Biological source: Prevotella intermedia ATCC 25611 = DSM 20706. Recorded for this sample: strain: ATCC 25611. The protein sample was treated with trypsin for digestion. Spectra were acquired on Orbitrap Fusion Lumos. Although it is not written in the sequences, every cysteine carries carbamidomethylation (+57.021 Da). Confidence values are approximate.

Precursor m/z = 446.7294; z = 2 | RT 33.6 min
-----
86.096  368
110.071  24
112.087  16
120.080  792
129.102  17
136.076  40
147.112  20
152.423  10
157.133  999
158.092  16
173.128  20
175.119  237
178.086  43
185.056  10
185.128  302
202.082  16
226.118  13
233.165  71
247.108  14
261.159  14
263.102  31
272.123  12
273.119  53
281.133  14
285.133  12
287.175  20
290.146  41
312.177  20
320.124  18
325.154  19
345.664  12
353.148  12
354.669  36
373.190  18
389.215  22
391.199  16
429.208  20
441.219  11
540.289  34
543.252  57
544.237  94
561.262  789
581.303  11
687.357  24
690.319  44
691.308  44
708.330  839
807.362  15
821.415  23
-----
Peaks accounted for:
175.119	y1
290.146	y2
389.215	y3
561.262	y5
281.133	y5²⁺
708.330	y6
354.669	y6²⁺
821.415	y7
185.128	b2
158.092	y1-NH3
273.119	y2-NH3
543.252	y5-H2O
544.237	y5-NH3
690.319	y6-H2O
691.308	y6-NH3
345.664	y6-H2O²⁺
429.208	b4-H2O
157.133	a2
233.165	internal LF-CO
261.159	internal LF
263.102	internal FD
272.123	internal DGV
320.124	internal FDG
86.096	imm(L/I)
112.087	imm(R-NH3)
120.080	imm(F)
Plausible peptides:
  ALFDGVDR - 99%
Modified residues: none
Chemical formula: C39H61N11O13
Error: -0.9 ppm
Share of listed intensity explained: 92%
Backbone bonds with an ion: 6 of 7
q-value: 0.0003
Measured neutral mass: 891.444 Da